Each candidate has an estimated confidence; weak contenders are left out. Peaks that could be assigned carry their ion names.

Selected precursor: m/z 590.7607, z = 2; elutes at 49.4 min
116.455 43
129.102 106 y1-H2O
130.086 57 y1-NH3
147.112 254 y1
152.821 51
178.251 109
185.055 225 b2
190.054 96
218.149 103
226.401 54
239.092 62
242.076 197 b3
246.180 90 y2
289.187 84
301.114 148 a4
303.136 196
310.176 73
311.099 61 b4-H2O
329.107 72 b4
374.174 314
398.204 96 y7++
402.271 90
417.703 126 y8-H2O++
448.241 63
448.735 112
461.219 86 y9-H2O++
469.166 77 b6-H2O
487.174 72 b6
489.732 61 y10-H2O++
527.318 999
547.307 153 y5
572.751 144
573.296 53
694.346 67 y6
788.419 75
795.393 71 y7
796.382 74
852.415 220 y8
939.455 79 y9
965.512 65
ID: SN[Ammonia-loss]GSGTM[Oxidation]SDVVK (confidence 0.75); alternatively something else (confidence 0.25)
Observed mass: 1179.507 Da

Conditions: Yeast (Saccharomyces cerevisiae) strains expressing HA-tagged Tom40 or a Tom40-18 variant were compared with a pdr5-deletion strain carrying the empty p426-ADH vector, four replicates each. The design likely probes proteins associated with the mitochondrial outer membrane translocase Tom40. Recorded for this sample: organism: Saccharomyces cerevisiae. Proteins were subjected to digestion with trypsin. MS2 fragmentation method: HCD.